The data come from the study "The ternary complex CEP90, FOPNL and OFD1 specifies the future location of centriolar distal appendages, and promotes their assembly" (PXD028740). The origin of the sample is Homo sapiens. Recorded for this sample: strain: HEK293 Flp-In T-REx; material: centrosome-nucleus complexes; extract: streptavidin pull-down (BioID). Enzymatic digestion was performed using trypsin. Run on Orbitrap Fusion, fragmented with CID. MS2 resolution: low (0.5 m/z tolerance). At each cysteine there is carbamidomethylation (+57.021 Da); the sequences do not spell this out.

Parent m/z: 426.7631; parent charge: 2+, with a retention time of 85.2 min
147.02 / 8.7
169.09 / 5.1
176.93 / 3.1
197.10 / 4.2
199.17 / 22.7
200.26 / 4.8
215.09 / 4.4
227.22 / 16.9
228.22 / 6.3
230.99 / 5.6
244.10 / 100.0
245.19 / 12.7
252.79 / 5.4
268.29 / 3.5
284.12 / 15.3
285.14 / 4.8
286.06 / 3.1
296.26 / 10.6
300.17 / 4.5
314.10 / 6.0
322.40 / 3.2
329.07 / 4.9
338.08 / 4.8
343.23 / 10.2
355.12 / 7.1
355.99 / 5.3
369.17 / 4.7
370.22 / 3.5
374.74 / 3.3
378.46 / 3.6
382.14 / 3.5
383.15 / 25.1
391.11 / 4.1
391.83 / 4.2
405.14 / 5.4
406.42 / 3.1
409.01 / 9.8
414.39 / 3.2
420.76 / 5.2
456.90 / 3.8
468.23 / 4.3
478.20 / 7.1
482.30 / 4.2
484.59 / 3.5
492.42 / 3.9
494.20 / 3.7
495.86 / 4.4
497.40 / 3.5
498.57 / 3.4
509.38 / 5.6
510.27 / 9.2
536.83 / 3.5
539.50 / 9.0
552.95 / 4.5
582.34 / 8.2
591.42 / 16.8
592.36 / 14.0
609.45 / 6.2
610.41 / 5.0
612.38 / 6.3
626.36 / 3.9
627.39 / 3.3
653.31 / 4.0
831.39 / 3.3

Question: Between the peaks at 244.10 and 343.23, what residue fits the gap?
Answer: With a residue mass of 99.07, valine (V) matches the gap of 99.13.

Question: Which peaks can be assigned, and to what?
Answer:
| m/z | ion |
|---|---|
| 147.02 | y1 |
| 244.10 | y2 |
| 343.23 | y3 |
| 539.50 | y5 |
| 626.36 | y6 |
| 227.22 | b2 |
| 314.10 | b3 |
| 510.27 | b5 |
| 296.26 | b3-H2O |
| 591.42 | b6-H2O |
| 199.17 | a2 |

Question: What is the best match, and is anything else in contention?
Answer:
- LLSPVVPQ (98%)

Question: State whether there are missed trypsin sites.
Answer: Zero.

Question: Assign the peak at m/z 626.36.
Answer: The signal at m/z 626.36 is annotated y6: the last 6 residues (SPVVPQ), charge 1+.

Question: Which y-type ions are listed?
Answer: y1, y2, y3, y5 and y6.

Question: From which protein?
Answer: Nuclear pore complex protein Nup93 (NUP93, Q8N1F7), residues 645 to 652.